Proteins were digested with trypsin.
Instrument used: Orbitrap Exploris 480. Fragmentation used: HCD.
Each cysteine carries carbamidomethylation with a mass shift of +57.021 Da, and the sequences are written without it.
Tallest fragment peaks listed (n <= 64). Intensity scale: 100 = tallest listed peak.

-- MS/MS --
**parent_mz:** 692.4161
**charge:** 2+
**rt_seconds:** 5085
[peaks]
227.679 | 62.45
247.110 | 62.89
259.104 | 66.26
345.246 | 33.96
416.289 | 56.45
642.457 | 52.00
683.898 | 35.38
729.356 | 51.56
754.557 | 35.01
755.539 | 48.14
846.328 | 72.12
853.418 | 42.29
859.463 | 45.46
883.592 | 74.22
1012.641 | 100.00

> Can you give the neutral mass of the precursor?
First m/z − 1.00728, then × 2: 1382.818 Da.

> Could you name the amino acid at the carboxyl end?
Residue: lysine (K).

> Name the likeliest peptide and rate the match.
{"SGNLEQLLLAVVK": "very high, 99%"}

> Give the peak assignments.
b3 (259.104), y3 (345.246), y4 (416.289), y6 (642.457), precursor-NH3^2+ (683.898), y7 (755.539), y8 (883.592), y9 (1012.641)